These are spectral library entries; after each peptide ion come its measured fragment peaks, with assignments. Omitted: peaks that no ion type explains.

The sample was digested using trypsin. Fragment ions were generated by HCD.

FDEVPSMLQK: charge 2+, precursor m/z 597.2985
129.103 14 y1-H2O
147.114 8 y1
235.107 25 a2
257.162 7 y2-H2O
258.145 9 y2-NH3
263.103 72 b2
275.174 6 y2
316.134 9 int PSM
326.174 5 int EVP
344.146 7 int DEV
364.154 6 a3
388.254 8 y3
392.147 52 b3
429.216 13 int PSML
557.278 11 int PSMLQ
686.361 6 y6-NH3
703.383 100 y6
802.445 8 y7
931.478 10 y8
Match confidence: confident

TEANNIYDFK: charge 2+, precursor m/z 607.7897
129.103 55 y1-H2O
130.087 23 y1-NH3
136.076 29 Y immonium
147.113 35 y1
186.088 9 int AN
200.140 11 int NI-CO
203.103 100 a2
213.088 19 b2-H2O
228.135 6 int NI
229.094 8 int NN
231.099 61 b2
277.155 13 y2-NH3
294.182 43 y2
300.130 9 int ANN
302.138 7 b3
409.210 25 y3
413.215 8 int ANNI
572.273 38 y4
685.349 11 y5
799.411 11 y6
913.443 18 y7
984.484 52 y8
Match confidence: confident

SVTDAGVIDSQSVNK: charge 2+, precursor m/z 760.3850
159.113 100 a2
187.072 7 int DA
187.107 58 b2
199.071 4 int TD-H2O
217.081 28 int TD
228.134 8 int AGV
244.093 10 int DAG
261.156 28 y2
288.119 16 int TDA
288.157 11 b3
345.142 14 int TDAG
360.227 4 y3
385.169 7 b4-H2O
403.185 13 b4
444.210 17 int IDSQ
446.223 7 a5
447.257 24 y4
456.207 9 b5-H2O
474.220 6 b5
513.230 30 b6-H2O
531.246 7 b6
575.315 7 y5
602.314 6 a7
612.307 14 b7-H2O
630.314 10 b7
662.349 31 y6
777.376 42 y7
873.427 6 y8-NH3
890.460 88 y8
989.530 17 y9
1046.547 57 y10
1117.585 24 y11
1232.602 19 y12
Match confidence: confident

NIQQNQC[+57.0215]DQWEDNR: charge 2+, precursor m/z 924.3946
200.140 100 a2
228.135 42 b2
257.125 26 int QQ
289.163 90 y2
356.192 43 b3
404.188 34 y3
533.229 36 y4
719.308 49 y5
801.832 32 y12-H2O²⁺
802.327 37 y12-NH3²⁺
847.380 44 y6
962.400 32 y7
1122.439 87 y8
1250.481 33 y9
1364.535 86 y10
1475.569 31 y11-NH3
1492.579 29 y11
1603.638 27 y12-NH3
1620.657 28 y12
Match confidence: confident